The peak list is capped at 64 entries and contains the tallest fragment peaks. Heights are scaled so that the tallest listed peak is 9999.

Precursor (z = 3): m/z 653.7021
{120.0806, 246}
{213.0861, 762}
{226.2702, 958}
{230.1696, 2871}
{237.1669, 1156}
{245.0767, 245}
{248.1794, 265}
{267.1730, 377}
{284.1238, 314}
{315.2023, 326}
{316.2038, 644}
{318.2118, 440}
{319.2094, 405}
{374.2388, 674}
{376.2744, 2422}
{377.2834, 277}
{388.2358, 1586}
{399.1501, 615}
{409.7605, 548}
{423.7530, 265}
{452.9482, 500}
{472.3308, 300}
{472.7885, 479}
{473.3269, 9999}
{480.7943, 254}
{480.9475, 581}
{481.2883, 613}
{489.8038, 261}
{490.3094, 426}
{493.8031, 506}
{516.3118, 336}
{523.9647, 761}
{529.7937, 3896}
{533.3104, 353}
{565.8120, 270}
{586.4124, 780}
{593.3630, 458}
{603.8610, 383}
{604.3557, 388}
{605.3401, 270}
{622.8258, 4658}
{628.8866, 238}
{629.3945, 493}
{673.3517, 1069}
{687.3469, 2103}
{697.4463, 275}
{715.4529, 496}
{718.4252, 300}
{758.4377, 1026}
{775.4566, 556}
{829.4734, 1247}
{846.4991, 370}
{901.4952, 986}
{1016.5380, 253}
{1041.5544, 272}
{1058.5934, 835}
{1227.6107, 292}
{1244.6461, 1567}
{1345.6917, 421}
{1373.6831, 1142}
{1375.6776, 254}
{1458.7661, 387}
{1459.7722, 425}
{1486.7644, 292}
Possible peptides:
1. [TMT6plex]-FRLEAPDADELPK[TMT6plex] - 99%
Mods: a TMT 6/10/11-plex tag on the N-terminus and a TMT 6/10/11-plex tag on K13
Error: -1.7 ppm
Intensity explained: 74%
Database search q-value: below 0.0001
Source protein: Aconitate hydratase, mitochondrial (ACO2, Q99798)
Taxon: Homo sapiens
Fragment ions: y1 at 376.27 | y2 at 473.33 | y2(2+) at 237.17 | y3 at 586.41 | y4 at 715.45 | y7 at 1016.54 | b2(2+) at 267.17 | b4 at 775.46 | b4(2+) at 388.24 | b5 at 846.50 | b5(2+) at 423.75 | b7(2+) at 529.79 | b9 at 1244.65 | b9(2+) at 622.83 | b10 at 1373.68 | b10(2+) at 687.35 | b11 at 1486.76 | y4-18 at 697.45 | b2-17 at 516.31 | b3-17 at 629.39 | b3-17(2+) at 315.20 | b4-17 at 758.44 | b5-17 at 829.47 | b7-17 at 1041.55 | b9-17 at 1227.61 | a10 at 1345.69 | a11 at 1458.77 | internal PD at 213.09 | internal DE at 245.08 | internal APD at 284.12 | internal PDAD at 399.15 | immonium F at 120.08 | tag ion at 230.17 | a11 isotope at 1459.77

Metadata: Sampled organism(s): Homo sapiens. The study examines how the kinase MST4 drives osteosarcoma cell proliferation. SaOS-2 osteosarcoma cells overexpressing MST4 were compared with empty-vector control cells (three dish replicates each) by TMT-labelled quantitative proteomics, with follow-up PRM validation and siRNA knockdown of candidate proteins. Sample conditions: strain: SaOS-2; material: osteosarcoma cells; tmt mix: MST4 overexpression and empty vector control, three replicates each. Protease: trypsin. Peptides were fragmented with HCD and the spectra were recorded on Orbitrap Fusion.